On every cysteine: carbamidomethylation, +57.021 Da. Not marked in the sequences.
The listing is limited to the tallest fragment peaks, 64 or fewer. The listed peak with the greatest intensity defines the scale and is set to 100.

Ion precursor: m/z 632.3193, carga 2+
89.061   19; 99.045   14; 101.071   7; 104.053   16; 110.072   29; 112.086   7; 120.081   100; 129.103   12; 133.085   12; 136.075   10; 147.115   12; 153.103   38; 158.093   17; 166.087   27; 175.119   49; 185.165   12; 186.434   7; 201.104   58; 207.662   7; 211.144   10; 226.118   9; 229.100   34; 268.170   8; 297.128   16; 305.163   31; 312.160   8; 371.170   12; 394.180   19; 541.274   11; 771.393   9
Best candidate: GPLCLVMVPMF
Confidence: 99%
PTMs: only the fixed ones
Mass error: +1.2 ppm
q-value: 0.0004
Protein match: Lacrein (Gm1553, Q66VB7)
Residues: 84-94
Species: Mus musculus
Order taken from the database: G1-L3, C4-L5, V6-M7
Peak assignments: 166.087 y1, 297.128 y2, 394.180 y3, 268.170 b3, 541.274 b5, 771.393 b7, 104.053 imm. M, 120.081 imm. F

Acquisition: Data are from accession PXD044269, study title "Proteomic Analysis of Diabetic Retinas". The sample was taken from Mus musculus. The digest was prepared with trypsin. The data come from LTQ Orbitrap Velos.